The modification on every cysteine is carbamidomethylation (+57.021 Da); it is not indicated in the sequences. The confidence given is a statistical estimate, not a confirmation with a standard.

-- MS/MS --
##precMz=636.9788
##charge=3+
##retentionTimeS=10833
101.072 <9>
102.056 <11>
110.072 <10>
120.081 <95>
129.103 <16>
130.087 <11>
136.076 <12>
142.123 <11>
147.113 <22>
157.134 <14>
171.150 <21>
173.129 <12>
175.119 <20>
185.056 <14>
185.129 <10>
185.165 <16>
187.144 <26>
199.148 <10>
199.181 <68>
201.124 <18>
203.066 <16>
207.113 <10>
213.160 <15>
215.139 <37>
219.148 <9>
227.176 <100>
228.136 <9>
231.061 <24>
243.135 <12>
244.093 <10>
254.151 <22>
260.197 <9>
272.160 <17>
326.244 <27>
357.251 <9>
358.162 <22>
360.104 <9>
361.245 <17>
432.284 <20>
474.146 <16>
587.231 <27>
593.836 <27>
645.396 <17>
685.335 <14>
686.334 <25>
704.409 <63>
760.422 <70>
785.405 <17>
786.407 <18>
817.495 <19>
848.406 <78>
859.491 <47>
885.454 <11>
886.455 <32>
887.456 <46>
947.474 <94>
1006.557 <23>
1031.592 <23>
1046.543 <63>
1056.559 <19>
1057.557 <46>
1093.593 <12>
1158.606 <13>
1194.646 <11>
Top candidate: DDENLQTSFVDNVATLK
Conf.: 99%
Modifications: none; Molecular formula: C81H129N21O32; Cleavages seen: 14 of 16; From protein: Titin (TTN, Q8WZ42); Protein positions: 7144-7160
Explained peaks: 101.072 -> Q immonium, 102.056 -> E immonium, 120.081 -> F immonium, 129.103 -> y1-H2O, 130.087 -> y1-NH3, 147.113 -> y1, 203.066 -> a2, 231.061 -> b2, 254.151 -> int VAT-H2O, 260.197 -> y2, 272.160 -> int VAT, 360.104 -> b3, 361.245 -> y3, 432.284 -> y4, 474.146 -> b4, 587.231 -> b5, 645.396 -> y6, 760.422 -> y7, 859.491 -> y8, 1006.557 -> y9, 1093.593 -> y10, 1194.646 -> y11
Probable second peptide in the scan: LEDVLPLAFTR [z=2] - 175.119 -> y1, 243.135 -> b2, 358.162 -> b3, 704.409 -> y6, 817.495 -> y7, 1031.592 -> y9

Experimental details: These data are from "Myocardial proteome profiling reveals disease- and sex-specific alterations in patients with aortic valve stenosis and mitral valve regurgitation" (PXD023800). Biological source: Homo sapiens. Sample conditions: run type: pooled QC; method: Q Exactive HF-X, label-free data-dependent acquisition, unfractionated. Digestion of the proteins employed trypsin. Fragmentation was carried out by HCD.